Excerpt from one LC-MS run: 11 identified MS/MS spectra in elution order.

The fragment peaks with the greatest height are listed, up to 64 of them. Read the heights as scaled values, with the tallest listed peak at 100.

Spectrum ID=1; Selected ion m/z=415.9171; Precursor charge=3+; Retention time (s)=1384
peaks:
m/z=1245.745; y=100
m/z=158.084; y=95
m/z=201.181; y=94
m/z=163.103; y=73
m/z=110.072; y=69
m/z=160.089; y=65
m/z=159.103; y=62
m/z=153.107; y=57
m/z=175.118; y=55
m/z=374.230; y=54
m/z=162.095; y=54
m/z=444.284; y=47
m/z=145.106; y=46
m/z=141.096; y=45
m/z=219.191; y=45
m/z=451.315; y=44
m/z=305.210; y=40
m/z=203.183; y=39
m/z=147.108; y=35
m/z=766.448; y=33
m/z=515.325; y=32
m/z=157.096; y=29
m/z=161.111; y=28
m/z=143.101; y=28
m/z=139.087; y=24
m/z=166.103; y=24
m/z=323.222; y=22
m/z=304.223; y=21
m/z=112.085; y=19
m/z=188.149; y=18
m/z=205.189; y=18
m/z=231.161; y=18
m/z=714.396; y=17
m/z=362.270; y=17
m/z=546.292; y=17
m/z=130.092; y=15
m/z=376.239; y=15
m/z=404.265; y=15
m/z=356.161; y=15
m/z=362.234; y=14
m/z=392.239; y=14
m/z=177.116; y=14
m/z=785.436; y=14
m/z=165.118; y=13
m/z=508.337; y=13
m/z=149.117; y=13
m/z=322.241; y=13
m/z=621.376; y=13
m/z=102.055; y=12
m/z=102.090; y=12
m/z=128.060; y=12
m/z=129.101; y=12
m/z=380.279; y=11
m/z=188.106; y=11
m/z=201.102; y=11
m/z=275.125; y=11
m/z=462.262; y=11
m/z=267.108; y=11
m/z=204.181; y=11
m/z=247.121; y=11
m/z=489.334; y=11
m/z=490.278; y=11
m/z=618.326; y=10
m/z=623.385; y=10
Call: [+304.2054]-RAPAGGSLGR
Posterior probability: 90%
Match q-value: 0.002 | Precursor neutral mass: 1244.729 Da
Marked peaks: [(175.118, "y1"), (231.161, "b1++"), (515.325, "b2-NH3"), (546.292, "y6"), (714.396, "y8"), (785.436, "y9"), (1245.745, "parent")]

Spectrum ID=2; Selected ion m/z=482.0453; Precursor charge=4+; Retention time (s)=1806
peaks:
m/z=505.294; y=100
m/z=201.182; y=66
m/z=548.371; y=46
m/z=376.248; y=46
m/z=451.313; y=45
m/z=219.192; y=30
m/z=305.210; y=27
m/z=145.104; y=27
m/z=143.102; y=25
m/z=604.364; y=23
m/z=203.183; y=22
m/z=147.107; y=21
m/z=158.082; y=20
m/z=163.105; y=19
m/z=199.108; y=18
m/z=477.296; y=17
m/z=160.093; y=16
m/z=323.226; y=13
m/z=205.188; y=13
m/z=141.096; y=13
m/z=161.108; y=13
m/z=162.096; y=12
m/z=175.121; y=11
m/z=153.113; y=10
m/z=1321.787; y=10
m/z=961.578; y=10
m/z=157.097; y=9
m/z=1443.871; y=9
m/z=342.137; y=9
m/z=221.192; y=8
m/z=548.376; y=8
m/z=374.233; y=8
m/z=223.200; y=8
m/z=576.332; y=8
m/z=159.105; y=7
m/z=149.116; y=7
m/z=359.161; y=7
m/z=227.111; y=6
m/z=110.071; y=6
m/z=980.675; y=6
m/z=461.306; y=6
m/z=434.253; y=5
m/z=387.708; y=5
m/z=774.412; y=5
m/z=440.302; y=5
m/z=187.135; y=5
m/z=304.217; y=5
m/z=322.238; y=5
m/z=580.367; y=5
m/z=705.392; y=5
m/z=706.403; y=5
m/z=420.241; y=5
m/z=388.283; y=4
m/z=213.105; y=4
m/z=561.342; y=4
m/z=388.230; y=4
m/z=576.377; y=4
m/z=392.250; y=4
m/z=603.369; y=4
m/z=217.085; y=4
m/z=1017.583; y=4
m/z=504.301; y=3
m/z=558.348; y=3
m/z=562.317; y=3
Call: [+304.2054]-AEVPEDK[+304.2054]PK[+304.2054]
Posterior probability: 90%
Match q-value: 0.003 | Precursor neutral mass: 1924.152 Da
Marked peaks: [(305.210, "tag ion"), (376.248, "b1"), (388.230, "y8++++"), (451.313, "y1"), (477.296, "a2"), (505.294, "b2"), (548.371, "y2"), (576.377, "a3"), (604.364, "b3"), (980.675, "y3"), (1321.787, "y6")]

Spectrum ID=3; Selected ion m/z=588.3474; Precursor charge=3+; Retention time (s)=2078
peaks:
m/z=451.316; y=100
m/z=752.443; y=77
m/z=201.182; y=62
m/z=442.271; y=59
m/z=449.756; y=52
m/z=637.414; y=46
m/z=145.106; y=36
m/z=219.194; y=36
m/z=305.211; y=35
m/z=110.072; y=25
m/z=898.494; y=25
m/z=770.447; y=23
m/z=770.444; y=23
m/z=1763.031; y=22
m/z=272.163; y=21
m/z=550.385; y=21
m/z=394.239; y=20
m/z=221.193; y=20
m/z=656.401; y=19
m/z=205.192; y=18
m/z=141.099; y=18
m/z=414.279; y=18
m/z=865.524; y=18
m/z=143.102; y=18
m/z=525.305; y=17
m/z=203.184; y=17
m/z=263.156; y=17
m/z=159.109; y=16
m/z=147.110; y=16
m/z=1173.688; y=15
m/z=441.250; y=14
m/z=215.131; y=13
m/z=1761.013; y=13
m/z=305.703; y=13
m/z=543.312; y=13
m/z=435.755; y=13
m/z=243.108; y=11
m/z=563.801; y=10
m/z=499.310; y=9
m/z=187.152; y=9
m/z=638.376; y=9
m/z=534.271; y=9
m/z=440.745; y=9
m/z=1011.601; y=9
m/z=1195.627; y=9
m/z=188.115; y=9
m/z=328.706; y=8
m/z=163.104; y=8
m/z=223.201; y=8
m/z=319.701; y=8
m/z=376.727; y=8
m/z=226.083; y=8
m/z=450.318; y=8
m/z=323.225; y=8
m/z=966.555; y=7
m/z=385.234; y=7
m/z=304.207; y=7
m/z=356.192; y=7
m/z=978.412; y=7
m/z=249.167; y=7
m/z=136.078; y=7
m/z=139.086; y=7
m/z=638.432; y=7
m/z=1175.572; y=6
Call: [+304.2054]-HTLNQIDSVK[+304.2054]
Posterior probability: 99%
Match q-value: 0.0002 | Precursor neutral mass: 1762.020 Da
Marked peaks: [(110.072, "imm(H)"), (243.108, "internal NQ"), (263.156, "b2-H2O++"), (272.163, "b2++"), (305.211, "tag ion"), (319.701, "b3-H2O++"), (328.706, "b3++"), (356.192, "internal LNQ"), (376.727, "y4++"), (414.279, "a1"), (440.745, "b5-H2O++"), (441.250, "b5-NH3++"), (442.271, "b1"), (449.756, "b5++"), (451.316, "y1"), (525.305, "b2-H2O"), (543.312, "b2"), (550.385, "y2"), (563.801, "b7++"), (637.414, "y3"), (656.401, "b3"), (752.443, "y4"), (770.447, "b4"), (865.524, "y5"), (898.494, "b5"), (1011.601, "b6"), (1195.627, "b8-H2O"), (1763.031, "parent")]

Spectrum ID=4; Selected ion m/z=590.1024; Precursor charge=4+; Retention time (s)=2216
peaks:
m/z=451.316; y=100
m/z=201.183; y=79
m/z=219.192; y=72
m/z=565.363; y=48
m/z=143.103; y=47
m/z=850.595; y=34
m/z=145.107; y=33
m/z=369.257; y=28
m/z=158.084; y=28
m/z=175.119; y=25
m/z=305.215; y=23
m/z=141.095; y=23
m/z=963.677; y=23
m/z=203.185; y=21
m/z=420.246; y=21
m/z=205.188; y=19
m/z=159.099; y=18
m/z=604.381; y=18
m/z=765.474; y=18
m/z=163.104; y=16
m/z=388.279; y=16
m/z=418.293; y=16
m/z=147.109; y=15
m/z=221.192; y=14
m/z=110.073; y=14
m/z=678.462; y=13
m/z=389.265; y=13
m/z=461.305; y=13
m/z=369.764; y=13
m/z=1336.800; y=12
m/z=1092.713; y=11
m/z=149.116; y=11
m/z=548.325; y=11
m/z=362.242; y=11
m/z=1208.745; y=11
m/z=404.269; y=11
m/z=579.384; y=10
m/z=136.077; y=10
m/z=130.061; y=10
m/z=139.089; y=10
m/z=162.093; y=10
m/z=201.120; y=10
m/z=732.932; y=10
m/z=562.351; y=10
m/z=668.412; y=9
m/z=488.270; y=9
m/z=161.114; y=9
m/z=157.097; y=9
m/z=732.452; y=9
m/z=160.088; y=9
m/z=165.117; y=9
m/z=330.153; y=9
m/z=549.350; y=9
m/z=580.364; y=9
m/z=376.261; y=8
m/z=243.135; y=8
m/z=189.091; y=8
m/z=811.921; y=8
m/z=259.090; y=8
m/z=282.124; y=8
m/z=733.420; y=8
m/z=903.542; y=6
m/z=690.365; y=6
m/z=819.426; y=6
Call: [+304.2054]-K[+304.2054]IIEDQQESLNK[+304.2054]
Posterior probability: 99%
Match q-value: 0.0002 | Precursor neutral mass: 2356.380 Da
Marked peaks: [(305.215, "tag ion"), (369.257, "b1++"), (451.316, "y1"), (548.325, "y2-NH3"), (565.363, "y2"), (604.381, "b5++"), (668.412, "b6++"), (732.452, "b7++"), (765.474, "y4"), (850.595, "b2"), (963.677, "b3"), (1092.713, "b4")]

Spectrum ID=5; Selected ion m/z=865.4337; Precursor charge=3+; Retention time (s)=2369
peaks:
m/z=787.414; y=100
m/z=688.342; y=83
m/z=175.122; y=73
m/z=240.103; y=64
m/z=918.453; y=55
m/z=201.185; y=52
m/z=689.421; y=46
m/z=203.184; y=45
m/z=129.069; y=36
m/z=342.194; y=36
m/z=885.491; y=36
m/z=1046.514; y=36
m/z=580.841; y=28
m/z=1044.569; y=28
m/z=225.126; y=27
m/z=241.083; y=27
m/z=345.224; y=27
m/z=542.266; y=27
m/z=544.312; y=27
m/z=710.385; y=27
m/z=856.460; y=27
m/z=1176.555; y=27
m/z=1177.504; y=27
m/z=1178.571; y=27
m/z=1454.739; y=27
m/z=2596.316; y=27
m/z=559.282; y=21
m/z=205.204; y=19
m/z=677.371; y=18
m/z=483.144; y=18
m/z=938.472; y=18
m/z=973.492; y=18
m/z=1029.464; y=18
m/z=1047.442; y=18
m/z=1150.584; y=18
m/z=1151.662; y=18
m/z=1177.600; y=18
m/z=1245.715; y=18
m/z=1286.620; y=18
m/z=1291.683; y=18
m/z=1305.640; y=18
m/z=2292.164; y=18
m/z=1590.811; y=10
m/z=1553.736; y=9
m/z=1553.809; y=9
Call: [+304.2054]-RLDGESSELQEQMVEQQQR
Posterior probability: 90%
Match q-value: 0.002 | Precursor neutral mass: 2593.279 Da
Marked peaks: [(175.122, "y1"), (345.224, "b3++"), (542.266, "y4-NH3"), (688.342, "y5"), (689.421, "b3"), (710.385, "b10++"), (787.414, "y6"), (918.453, "y7"), (1029.464, "y8-NH3"), (1046.514, "y8"), (1291.683, "b9"), (2292.164, "b17")]

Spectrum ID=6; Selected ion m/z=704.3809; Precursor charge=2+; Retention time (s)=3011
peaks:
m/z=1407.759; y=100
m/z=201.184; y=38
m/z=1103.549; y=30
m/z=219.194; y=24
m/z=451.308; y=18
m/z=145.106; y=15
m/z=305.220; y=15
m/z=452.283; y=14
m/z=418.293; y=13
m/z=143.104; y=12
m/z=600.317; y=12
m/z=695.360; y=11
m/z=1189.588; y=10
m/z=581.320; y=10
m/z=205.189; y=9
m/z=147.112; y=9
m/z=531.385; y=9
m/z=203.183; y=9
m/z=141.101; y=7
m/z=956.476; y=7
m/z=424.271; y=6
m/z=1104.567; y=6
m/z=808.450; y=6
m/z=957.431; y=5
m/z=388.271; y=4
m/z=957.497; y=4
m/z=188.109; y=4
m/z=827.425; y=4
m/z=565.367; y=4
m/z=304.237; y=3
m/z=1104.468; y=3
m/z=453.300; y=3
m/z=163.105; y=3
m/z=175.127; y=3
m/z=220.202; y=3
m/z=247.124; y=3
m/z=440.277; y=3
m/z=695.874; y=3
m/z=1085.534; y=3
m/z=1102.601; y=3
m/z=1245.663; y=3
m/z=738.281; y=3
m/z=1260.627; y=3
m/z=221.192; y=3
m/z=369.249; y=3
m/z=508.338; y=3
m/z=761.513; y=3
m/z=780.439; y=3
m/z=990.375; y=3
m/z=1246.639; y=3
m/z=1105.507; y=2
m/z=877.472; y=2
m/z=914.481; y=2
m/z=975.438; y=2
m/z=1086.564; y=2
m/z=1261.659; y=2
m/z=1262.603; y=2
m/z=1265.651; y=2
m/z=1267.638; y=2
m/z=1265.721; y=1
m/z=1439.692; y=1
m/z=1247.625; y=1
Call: [+304.2054]-FIADGC[+45.9877]K[+304.2054]
Posterior probability: 90%
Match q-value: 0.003 | Precursor neutral mass: 1406.747 Da
Marked peaks: [(452.283, "b1"), (565.367, "b2"), (600.317, "y2"), (695.874, "parent-NH3++"), (808.450, "b5"), (956.476, "y6"), (1407.759, "parent")]

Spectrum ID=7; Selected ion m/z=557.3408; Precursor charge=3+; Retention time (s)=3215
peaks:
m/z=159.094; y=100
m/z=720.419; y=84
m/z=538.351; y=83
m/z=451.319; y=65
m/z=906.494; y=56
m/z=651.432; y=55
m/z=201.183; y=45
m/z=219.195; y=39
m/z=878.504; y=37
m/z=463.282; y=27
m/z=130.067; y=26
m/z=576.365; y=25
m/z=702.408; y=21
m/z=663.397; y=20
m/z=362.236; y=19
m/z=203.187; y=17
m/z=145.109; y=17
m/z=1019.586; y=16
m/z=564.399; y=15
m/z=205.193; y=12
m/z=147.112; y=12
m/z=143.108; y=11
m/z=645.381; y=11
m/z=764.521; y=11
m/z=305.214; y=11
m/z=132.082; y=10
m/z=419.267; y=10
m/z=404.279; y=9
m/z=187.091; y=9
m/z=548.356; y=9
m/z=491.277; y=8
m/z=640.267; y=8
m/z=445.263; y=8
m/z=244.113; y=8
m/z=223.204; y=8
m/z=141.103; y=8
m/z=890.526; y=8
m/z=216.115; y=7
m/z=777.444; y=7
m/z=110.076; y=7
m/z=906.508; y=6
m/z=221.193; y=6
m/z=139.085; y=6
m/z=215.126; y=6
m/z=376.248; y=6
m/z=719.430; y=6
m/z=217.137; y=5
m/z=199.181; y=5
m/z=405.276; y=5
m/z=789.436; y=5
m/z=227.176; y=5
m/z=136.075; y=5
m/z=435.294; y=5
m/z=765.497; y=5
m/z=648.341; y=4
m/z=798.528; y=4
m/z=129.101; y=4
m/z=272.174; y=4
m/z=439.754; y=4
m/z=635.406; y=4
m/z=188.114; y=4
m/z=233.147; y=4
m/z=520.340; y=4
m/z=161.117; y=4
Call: [+304.2054]-GTLSGWILSK[+304.2054]
Posterior probability: 99%
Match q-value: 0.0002 | Precursor neutral mass: 1669.001 Da
Marked peaks: [(159.094, "imm(W)"), (199.181, "internal IL-CO"), (227.176, "internal IL"), (305.214, "tag ion"), (362.236, "b1"), (435.294, "a2"), (451.319, "y1"), (463.282, "b2"), (520.340, "y2-H2O"), (538.351, "y2"), (576.365, "b3"), (635.406, "a4"), (645.381, "b4-H2O"), (651.432, "y3"), (663.397, "b4"), (702.408, "b5-H2O"), (720.419, "b5"), (764.521, "y4"), (878.504, "a6"), (906.494, "b6"), (1019.586, "b7")]

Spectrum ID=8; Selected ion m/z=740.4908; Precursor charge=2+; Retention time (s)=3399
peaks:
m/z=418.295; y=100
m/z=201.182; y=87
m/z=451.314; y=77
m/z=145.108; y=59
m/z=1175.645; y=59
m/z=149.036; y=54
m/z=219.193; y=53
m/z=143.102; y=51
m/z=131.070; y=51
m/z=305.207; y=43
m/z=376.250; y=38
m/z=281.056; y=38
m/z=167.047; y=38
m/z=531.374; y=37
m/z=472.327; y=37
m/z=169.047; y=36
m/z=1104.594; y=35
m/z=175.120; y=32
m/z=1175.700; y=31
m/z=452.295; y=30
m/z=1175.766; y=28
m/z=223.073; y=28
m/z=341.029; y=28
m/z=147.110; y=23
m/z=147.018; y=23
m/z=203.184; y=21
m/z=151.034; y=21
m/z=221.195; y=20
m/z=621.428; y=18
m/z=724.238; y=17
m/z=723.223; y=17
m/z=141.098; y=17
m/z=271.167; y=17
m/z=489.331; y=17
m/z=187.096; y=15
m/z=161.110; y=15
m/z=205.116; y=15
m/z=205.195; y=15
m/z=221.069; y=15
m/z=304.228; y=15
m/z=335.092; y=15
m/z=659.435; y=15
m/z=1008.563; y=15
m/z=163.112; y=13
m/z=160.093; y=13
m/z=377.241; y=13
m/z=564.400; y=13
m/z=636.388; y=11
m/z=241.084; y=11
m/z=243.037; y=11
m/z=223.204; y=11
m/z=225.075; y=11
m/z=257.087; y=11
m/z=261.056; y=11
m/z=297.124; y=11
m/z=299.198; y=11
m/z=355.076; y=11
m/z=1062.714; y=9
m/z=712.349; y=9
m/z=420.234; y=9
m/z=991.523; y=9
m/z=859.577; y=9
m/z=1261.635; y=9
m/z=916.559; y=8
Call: [+304.2054]-LLQSLGLK[+304.2054]
Posterior probability: 98%
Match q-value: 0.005 | Precursor neutral mass: 1478.967 Da
Marked peaks: [(418.295, "b1"), (451.314, "y1"), (531.374, "b2"), (564.400, "y2"), (621.428, "y3"), (659.435, "b3"), (916.559, "b6")]

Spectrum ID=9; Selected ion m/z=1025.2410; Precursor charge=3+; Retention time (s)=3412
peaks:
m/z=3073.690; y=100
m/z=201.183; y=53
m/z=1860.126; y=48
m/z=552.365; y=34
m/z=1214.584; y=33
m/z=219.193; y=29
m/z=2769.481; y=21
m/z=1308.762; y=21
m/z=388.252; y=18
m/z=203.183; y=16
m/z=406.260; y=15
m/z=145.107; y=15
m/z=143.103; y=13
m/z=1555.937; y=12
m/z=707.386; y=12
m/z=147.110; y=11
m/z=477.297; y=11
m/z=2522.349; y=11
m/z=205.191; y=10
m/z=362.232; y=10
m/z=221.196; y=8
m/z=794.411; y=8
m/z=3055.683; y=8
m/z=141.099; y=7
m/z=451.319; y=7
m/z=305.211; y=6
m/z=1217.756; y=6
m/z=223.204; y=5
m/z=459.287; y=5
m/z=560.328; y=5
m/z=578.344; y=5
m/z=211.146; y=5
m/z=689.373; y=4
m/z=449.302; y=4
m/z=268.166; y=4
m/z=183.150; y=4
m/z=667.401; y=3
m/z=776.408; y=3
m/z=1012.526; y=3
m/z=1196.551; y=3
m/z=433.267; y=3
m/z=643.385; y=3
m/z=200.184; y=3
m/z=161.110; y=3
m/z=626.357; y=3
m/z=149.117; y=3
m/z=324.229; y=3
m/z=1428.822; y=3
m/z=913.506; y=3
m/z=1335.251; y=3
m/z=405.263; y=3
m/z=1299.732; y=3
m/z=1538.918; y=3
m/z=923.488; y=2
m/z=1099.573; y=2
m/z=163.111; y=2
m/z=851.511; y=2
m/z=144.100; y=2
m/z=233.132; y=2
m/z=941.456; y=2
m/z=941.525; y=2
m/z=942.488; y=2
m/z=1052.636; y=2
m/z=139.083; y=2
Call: [+304.2054]-TATESFASDPILYRPVAVALDTK[+304.2054]
Posterior probability: 99%
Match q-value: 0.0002 | Precursor neutral mass: 3072.701 Da
Marked peaks: [(268.166, "internal PVA"), (305.211, "tag ion"), (324.229, "internal PIL"), (406.260, "b1"), (449.302, "a2"), (451.319, "y1"), (459.287, "b2-H2O"), (477.297, "b2"), (552.365, "y2"), (560.328, "b3-H2O"), (578.344, "b3"), (689.373, "b4-H2O"), (707.386, "b4"), (776.408, "b5-H2O"), (794.411, "b5"), (851.511, "y5"), (923.488, "b6-H2O"), (1012.526, "b7"), (1214.584, "b9"), (1860.126, "y14"), (2522.349, "b21"), (3073.690, "parent")]

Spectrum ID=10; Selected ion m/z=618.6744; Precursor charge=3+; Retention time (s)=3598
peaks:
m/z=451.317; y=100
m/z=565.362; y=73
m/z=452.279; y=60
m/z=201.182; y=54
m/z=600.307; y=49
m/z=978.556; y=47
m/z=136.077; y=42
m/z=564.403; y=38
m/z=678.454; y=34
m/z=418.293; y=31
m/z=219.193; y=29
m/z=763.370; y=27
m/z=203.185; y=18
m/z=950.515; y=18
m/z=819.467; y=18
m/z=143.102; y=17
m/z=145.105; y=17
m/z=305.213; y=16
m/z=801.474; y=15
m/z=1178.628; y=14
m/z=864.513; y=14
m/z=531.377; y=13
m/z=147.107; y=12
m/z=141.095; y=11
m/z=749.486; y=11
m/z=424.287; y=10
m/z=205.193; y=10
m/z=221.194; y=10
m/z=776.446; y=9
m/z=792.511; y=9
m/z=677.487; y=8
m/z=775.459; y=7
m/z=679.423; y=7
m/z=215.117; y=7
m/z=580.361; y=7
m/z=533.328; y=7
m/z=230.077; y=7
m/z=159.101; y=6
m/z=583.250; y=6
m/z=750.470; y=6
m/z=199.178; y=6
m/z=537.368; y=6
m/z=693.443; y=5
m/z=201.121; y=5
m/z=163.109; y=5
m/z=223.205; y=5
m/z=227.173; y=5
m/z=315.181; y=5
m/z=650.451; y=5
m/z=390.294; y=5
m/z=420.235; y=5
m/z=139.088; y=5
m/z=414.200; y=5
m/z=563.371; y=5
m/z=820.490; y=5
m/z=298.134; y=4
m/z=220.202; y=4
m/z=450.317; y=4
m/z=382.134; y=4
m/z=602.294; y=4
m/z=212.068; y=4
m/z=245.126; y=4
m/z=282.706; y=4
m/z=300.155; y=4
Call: [+304.2054]-FLLADNLYC[+45.9877]K[+304.2054]
Posterior probability: 99%
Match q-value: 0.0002 | Precursor neutral mass: 1853.001 Da
Marked peaks: [(136.077, "imm(Y)"), (199.178, "internal LL-CO"), (227.173, "internal LL"), (230.077, "internal DN"), (300.155, "internal LAD"), (305.213, "tag ion"), (414.200, "internal LADN"), (424.287, "a1"), (451.317, "y1"), (452.279, "b1"), (537.368, "a2"), (565.362, "b2"), (600.307, "y2"), (650.451, "a3"), (678.454, "b3"), (749.486, "b4"), (763.370, "y3"), (864.513, "b5"), (978.556, "b6")]

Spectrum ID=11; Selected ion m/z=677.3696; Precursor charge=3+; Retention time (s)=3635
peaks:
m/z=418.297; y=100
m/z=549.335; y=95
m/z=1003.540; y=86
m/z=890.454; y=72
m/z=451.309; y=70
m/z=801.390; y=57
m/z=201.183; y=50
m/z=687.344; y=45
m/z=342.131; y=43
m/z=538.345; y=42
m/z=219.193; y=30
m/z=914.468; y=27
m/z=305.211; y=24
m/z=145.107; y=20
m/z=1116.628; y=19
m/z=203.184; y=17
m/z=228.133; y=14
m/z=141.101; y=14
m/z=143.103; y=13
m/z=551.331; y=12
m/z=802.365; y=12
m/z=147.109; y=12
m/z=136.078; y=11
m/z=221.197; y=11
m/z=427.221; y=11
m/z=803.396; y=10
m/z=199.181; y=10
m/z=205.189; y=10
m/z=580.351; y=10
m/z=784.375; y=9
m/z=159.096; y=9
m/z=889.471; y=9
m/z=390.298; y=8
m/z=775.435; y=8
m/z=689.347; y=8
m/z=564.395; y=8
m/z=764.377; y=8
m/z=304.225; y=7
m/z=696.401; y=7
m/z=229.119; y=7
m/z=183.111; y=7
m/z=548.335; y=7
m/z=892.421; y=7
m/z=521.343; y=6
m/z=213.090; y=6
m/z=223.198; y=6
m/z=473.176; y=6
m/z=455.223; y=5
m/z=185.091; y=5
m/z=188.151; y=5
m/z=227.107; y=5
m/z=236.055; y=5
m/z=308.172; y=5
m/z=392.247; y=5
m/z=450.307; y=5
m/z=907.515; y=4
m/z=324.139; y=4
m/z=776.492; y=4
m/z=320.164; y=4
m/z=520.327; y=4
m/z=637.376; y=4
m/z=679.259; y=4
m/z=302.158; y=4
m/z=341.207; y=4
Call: [+304.2054]-IMPEDIIINC[+45.9877]SK[+304.2054]
Posterior probability: 99%
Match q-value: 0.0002 | Precursor neutral mass: 2029.087 Da
Marked peaks: [(228.133, "internal IN"), (229.119, "internal DI"), (305.211, "tag ion"), (342.131, "internal PED"), (390.298, "a1"), (418.297, "b1"), (521.343, "a2"), (538.345, "y2"), (549.335, "b2"), (687.344, "y3"), (775.435, "b4"), (784.375, "y4-NH3"), (801.390, "y4"), (890.454, "b5"), (914.468, "y5"), (1003.540, "b6"), (1116.628, "b7")]

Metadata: Sample species: Homo sapiens. The study examines how the proteome of the human lung adenocarcinoma cell line Calu-3 changes on SARS-CoV-2 infection. Infection was done with and without calpeptin, a cysteine protease inhibitor that acts on the viral protease Mpro and on host cathepsin L and calpain. Each sample was fractionated, apparently by cation exchange, and the fractions were analysed by LC-MS/MS. Cell lysate proteins digested and fractionated (apparently cation exchange, CEX fractions); 85 min LC gradient on a TripleTOF 5600. The sample: strain: Calu-3; material: cells. Proteolysis was carried out with trypsin. Analysis was carried out on TripleTOF 5600.